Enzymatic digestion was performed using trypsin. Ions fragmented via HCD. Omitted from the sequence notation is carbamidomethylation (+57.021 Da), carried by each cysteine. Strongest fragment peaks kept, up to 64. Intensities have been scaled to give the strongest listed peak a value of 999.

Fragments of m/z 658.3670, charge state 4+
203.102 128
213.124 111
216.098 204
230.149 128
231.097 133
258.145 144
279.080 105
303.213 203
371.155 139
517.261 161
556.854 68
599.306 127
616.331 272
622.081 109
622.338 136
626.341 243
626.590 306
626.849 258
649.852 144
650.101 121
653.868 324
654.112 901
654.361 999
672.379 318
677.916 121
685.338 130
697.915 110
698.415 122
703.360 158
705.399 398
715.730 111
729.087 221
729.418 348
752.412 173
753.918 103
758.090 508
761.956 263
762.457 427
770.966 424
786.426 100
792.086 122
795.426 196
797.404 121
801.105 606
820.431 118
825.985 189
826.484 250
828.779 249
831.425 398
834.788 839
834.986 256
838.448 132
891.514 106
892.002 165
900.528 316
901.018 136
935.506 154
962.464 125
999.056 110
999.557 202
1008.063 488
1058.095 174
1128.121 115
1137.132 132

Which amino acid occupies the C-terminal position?
Lysine (K).

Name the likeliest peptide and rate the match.
KTESAVSQMQSVIELGRVIRDRK
Confidence: secure

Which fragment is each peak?
ion	m/z
TE-28 internal	203.10
b2-17	213.12
SQ internal	216.10
b2	230.15
TE internal	231.10
SAV internal	258.15
y2	303.21
b5	517.26
y9^2	556.85
b6-17	599.31
b6	616.33
y22^4	626.34
y22^4 iso1	626.59
prec-18^4	653.87
prec-17^4	654.11
prec-17^4 iso1	654.36
y17^3	672.38
y11^2	677.92
b7	703.36
y18^3	705.40
y19^3	729.09
y19^3 iso1	729.42
y20^3	758.09
y13-18^2	761.96
y13-17^2	762.46
y13^2	770.97
y21^3	801.11
y14-18^2	825.99
y14-17^2	826.48
b22^3	828.78
b8	831.43
y22^3	834.79
y14^2	834.99
y15-18^2	891.51
y15-17^2	892.00
y15^2	900.53
b9	962.46
y17-18^2	999.06
y17-17^2	999.56
y17^2	1008.06
y20-17^2	1128.12